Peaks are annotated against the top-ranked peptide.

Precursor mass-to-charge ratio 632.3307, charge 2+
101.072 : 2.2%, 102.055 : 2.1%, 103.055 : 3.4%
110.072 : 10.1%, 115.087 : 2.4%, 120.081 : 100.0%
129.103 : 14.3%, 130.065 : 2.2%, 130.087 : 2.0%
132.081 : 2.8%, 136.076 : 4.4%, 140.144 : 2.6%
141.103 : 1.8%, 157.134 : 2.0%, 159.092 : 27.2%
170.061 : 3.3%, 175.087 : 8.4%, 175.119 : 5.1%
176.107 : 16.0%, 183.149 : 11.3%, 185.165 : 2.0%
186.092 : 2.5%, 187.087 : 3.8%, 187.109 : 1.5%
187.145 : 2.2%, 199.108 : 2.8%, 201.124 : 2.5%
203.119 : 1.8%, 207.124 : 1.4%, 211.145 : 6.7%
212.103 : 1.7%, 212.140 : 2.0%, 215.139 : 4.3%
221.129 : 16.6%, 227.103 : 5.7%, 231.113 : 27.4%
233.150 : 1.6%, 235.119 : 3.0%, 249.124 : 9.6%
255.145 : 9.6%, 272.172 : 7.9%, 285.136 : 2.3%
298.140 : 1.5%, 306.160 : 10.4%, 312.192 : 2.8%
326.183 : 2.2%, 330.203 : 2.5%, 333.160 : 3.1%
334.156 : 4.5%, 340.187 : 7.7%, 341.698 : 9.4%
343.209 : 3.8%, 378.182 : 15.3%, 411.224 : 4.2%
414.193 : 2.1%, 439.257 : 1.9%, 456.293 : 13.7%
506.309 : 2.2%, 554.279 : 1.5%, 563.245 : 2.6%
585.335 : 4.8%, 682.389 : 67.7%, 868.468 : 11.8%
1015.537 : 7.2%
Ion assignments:
mz,ion
175.119,y1 +R
272.172,y2 +P
343.209,y3 +A
456.293,y4 +L
585.335,y5 +E
682.389,y6 +P
341.698,y6(2+)
868.468,y7 +W
1015.537,y8 +F
249.124,b2 +FT
255.145,y2-NH3
326.183,y3-NH3
231.113,b2-H2O
378.182,b3-H2O
221.129,a2
199.108,int. PE-CO
227.103,int. PE
306.160,int. FW-CO
334.156,int. FW
340.187,int. PEL
411.224,int. PELA
102.055,imm. E
120.081,imm. F
159.092,imm. W
Call: FTFWPELAPR
Conf.: very strong
PTMs: none
Monoisotopic mass: 1262.6448 Da
Mass error: +1.6 ppm
Bond coverage: 8 of 9
Observed mass: 1262.647 Da
Residues the ladder does not order: F1-T2

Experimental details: The origin of the sample is Macrostomum lignano. Sample conditions: strain: DV1. The protease used was trypsin. MS/MS on Q Exactive, fragmentation by HCD.